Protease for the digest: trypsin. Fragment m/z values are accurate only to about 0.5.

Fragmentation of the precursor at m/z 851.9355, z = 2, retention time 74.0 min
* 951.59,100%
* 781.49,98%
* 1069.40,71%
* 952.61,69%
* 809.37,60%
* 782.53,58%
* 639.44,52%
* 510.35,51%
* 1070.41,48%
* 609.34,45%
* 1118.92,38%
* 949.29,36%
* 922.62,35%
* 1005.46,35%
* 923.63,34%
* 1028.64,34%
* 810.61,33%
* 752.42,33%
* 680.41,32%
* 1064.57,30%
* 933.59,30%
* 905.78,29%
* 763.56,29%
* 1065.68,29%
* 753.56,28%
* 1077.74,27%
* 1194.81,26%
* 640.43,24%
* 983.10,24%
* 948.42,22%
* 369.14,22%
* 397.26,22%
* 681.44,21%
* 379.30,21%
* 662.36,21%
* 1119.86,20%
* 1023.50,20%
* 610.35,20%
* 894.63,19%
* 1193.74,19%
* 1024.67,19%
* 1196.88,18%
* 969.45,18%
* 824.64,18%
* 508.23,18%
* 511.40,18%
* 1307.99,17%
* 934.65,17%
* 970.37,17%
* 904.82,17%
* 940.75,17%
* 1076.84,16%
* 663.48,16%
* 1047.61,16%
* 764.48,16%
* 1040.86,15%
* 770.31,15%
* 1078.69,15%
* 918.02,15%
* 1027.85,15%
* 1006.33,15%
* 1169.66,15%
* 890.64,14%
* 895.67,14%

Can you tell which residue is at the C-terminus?
Arginine, symbol R.

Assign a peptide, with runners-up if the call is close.
[Gln->pyro-Glu]-QGDIIELGITATEFGR
Estimated probability: 99%

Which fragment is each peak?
[(379.30, "y3"), (508.23, "y4"), (609.34, "y5"), (680.41, "y6"), (781.49, "y7"), (894.63, "y8"), (951.59, "y9"), (1064.57, "y10"), (1193.74, "y11"), (397.26, "b4"), (510.35, "b5"), (639.44, "b6"), (752.42, "b7"), (809.37, "b8"), (922.62, "b9"), (1023.50, "b10"), (662.36, "y6-18"), (933.59, "y9-18"), (1047.61, "y10-17"), (511.40, "b5+i"), (610.35, "y5+i"), (640.43, "b6+i"), (782.53, "y7+i"), (895.67, "y8+i"), (934.65, "y9-18+i"), (952.61, "y9+i")]

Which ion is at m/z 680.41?
The ion at m/z 680.41 is y6, corresponding to the last 6 residues (ATEFGR), charge 1+.

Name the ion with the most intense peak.
The annotation at m/z 951.59 is y9, which stands for the last 9 residues (GITATEFGR), charge 1+.